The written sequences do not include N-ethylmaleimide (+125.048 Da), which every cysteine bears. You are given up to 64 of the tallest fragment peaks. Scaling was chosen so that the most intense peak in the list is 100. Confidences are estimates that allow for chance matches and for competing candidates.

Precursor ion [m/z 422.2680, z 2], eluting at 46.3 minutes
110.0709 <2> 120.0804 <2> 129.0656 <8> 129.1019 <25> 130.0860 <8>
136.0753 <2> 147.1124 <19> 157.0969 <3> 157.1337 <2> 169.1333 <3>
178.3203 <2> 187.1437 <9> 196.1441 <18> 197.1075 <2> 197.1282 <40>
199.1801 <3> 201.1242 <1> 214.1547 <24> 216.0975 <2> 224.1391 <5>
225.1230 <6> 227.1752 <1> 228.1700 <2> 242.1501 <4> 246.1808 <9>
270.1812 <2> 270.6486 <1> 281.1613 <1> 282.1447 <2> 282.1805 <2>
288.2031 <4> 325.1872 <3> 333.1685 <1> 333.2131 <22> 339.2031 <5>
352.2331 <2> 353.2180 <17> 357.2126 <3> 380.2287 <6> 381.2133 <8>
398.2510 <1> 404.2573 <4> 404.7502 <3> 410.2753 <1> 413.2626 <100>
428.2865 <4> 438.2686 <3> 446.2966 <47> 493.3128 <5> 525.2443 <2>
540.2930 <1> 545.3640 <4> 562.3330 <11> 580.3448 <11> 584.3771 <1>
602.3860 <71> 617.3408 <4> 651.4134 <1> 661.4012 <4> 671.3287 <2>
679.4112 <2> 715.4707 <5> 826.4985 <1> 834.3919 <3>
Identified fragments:
y1 +K	147.11
y2 +V	246.18
y3 +S	333.21
y4 +L	446.30
y5 +V	545.36
y6 +G	602.39
y7 +I	715.47
b2 +QI	242.15
y1-H2O	129.10
y1-NH3	130.09
y2-H2O	228.17
y4-H2O	428.29
y6-H2O	584.38
b2-H2O	224.14
b2-NH3	225.12
b3-H2O	281.16
b3-NH3	282.14
b4-H2O	380.23
b4-NH3	381.21
b5-H2O	493.31
b6-H2O	580.34
b7-H2O	679.41
a2	214.15
precursor-H2O^2	413.26
int GV	157.10
int LS	201.12
int IGV	270.18
int GVLS	357.21
Leading candidate: QIGVLSVK, almost certain
Elemental formula: C38H70N10O11; Precursor error: -1.3 ppm; Cleavages seen: 7 of 7; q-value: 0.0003; Measured neutral mass: 842.521 Da

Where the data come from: Species in the dataset: Yarrowia lipolytica and Rhodotorula toruloides. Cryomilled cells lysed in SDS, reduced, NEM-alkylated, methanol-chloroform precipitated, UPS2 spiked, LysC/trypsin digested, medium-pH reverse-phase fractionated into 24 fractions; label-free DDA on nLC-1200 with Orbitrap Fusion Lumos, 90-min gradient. Sample details: strain: IFO0880; material: cells; method: label-free data-dependent acquisition, Orbitrap Fusion Lumos. For digestion, trypsin was used. How were the ions fragmented? By HCD.